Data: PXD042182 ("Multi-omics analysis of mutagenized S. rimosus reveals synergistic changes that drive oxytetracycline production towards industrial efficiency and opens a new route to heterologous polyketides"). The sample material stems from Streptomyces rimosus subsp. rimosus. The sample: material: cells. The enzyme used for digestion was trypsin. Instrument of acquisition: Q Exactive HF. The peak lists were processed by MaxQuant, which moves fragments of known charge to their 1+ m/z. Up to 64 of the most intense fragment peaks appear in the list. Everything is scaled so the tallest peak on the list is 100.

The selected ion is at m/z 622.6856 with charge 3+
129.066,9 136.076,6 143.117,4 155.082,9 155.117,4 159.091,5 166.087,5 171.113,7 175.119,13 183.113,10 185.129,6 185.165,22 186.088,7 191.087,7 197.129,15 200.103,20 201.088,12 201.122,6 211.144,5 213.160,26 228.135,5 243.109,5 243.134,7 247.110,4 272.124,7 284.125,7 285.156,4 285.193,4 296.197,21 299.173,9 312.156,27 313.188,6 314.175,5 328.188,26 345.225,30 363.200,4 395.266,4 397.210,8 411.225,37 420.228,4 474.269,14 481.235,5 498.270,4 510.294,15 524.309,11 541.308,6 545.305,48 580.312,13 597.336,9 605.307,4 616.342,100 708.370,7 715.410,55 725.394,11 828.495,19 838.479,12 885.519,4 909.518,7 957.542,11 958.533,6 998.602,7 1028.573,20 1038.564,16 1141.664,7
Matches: {"GAALNAVQIAELVAAELRG": 0.99}
Theoretical neutral mass: 1865.0371 Da
Error: -1.1 ppm
Matched intensity: 65%
Bonds covered: 14 of 18
Taxon: Streptomyces rimosus
Precursor neutral mass: 1865.035 Da
Matched peaks: 129.066 is b2; 143.117 is int(AV-CO); 171.113 is int(AV); 185.129 is int(AL); 185.165 is int(LV-CO); 186.088 is int(NA); 200.103 is b3; 201.088 is int(AE); 213.160 is int(LV); 228.135 is int(LN); 243.134 is int(EL); 272.124 is int(AAE); 285.156 is int(NAV); 285.193 is a4; 299.173 is int(ALN); 313.188 is b4; 345.225 is y3; 474.269 is y4; 498.270 is b6; 545.305 is y5; 580.312 is b7-NH3; 597.336 is b7; 616.342 is y6; 708.370 is b8-NH3; 715.410 is y7; 725.394 is b8; 828.495 is y8; 838.479 is b9; 909.518 is b10; 957.542 is y9; 1028.573 is y10; 1038.564 is b11; 1141.664 is y11